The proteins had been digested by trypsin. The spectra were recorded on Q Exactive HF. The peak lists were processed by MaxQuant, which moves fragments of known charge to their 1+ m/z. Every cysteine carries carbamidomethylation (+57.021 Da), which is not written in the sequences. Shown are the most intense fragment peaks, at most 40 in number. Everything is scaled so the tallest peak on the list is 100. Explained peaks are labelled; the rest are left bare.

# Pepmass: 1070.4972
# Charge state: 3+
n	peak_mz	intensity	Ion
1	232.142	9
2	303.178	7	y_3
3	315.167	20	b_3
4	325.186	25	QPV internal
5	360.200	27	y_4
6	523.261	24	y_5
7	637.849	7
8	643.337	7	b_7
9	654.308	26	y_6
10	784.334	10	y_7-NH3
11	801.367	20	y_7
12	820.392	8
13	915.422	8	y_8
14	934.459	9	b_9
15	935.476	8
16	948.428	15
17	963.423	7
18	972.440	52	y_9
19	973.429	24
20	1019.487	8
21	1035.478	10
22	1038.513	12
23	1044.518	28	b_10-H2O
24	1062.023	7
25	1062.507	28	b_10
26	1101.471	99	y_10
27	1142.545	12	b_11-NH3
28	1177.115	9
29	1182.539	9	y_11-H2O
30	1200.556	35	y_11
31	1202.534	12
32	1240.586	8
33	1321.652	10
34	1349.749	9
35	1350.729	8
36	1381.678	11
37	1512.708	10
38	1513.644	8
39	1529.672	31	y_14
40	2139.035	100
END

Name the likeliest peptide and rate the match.
TVNLSGAQYQPVQYMNSQVEGNFMYGGAR (prob. 0.99)

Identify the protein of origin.
POF1B actin binding protein (pof1b, A0A2R8PYS8), residues 117 to 145.

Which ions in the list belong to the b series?
b3, b7, b9 and b10.

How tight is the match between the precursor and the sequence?
Error in ppm: -0.3 (calculated m/z 1070.4975).

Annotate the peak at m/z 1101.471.
m/z 1101.471 is y_10: the last 10 residues (EGNFMYGGAR), charge 1+.